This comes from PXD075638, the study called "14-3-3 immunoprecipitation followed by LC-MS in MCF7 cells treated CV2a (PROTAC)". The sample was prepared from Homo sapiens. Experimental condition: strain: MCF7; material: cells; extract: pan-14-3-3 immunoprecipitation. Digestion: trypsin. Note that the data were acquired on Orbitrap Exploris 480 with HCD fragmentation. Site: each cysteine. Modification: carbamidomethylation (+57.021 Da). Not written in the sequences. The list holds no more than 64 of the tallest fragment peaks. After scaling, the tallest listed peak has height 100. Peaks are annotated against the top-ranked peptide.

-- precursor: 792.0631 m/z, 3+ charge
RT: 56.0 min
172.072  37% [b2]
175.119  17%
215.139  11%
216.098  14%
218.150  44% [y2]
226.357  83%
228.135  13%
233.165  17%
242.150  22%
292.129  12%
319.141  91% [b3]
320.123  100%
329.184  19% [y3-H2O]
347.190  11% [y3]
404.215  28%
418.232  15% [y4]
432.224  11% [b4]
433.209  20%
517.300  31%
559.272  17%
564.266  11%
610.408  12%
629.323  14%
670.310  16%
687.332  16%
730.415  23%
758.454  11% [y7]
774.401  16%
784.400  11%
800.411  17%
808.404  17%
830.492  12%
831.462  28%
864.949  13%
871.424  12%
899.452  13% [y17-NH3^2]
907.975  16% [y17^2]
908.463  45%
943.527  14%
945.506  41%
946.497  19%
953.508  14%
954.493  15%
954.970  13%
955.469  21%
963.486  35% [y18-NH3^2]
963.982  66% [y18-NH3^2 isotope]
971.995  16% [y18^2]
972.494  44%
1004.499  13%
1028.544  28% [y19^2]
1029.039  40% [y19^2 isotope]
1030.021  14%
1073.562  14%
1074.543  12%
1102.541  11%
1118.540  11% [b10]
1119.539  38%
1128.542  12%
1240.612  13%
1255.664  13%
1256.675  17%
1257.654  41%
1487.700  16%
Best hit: NGFIQSLKDDPSQS[Formyl]ANLLAEAK
Confidence: 0.15
Next best: NGFIQSLKDDPS[Formyl]QSANLLAEAK, probability 0.15; NGFIQS[Formyl]LKDDPSQSANLLAEAK, probability 0.05; other, probability 0.65
These differ only in where the modification sits.
Precursor neutral mass: 2373.167 Da